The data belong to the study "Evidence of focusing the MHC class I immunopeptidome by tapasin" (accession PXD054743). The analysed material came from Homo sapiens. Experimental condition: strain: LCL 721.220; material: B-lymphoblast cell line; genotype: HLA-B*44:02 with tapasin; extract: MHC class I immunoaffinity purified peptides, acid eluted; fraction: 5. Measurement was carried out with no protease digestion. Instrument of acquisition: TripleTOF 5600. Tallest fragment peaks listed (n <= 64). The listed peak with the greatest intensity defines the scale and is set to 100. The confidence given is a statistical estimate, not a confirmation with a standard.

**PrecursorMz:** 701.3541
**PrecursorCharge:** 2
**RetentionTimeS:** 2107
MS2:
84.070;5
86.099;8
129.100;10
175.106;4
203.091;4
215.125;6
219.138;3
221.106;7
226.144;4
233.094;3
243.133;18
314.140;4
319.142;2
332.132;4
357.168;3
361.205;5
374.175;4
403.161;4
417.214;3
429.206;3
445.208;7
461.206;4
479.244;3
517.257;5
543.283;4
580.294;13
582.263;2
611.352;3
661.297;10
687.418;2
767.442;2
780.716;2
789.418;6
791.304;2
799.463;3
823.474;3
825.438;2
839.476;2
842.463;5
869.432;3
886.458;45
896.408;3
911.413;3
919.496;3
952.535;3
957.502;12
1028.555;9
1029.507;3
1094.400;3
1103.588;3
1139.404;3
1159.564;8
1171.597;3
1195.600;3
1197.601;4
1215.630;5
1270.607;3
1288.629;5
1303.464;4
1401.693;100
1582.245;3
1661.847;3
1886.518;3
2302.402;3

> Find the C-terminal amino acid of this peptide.
W (tryptophan).

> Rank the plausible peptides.
LEMAAPKGQDRW
Assignment confidence: confident, 99%

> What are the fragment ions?
1401.693 [precursor]; 886.458 [y7]; 243.133 [b2]; 580.294 [y10²⁺]; 957.502 [y8]; 661.297 [y5]; 1159.564 [y10]; 86.099 [Imm-L/I]; 445.208 [b4]; 1288.629 [y11]; 361.205 [y2]; 374.175 [b3]; 1197.601 [b11]; 403.161 [EMAA internal]; 479.244 [y8²⁺]; 417.214 [a4]; 1270.607 [y11-H2O]; 429.206 [KGQD internal]; 869.432 [y7-NH3]